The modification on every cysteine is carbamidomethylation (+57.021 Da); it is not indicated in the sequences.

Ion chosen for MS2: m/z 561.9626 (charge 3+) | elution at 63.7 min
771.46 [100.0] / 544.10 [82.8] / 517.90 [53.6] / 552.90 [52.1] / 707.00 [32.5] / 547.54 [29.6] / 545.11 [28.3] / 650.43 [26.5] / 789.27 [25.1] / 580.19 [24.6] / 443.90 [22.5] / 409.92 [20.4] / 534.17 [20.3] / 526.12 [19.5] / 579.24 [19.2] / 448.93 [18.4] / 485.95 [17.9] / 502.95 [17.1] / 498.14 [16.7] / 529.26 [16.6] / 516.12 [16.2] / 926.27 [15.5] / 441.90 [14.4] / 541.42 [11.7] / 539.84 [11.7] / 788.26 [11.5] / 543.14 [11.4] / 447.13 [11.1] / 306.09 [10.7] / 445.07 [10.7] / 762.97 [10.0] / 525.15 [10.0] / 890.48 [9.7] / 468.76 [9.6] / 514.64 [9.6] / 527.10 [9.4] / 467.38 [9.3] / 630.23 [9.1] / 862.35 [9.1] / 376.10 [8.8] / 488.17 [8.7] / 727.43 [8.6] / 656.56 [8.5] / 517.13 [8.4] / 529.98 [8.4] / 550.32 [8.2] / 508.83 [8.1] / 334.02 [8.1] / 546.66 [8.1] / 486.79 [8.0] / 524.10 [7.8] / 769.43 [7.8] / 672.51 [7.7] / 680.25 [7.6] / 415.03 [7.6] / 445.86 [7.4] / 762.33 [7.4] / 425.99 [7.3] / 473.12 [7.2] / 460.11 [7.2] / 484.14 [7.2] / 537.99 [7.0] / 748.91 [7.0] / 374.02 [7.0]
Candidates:
* AAEIIHIGQAIM(diox)EQK | 85%
Mods: dioxidation on M12
Theoretical neutral mass: 1682.8662 Da
Cleavages seen: 7 of 14
Protein match: Soluble pyridine nucleotide transhydrogenase (sthA, Q8X727)
Position in protein: 417-431
Order not shown by the fragments: I5-I7, G8-Q9, I11-Q14
Fragment ions: [(680.25, "y5+"), (468.76, "y8++"), (650.43, "y11++"), (707.00, "y12++"), (771.46, "y13++"), (467.38, "b9++"), (502.95, "b10++"), (769.43, "b14++"), (550.32, "y4-NH3+ or b11-H2O++")]

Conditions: Taxon: Escherichia coli. Experimental condition: method: C18 nanoLC, Orbitrap Fusion Lumos, positive mode, DDA CID. Proteolytic enzyme: trypsin. Precursors were fragmented using CID. Fragments were measured at unit resolution, so match them within 0.5 m/z.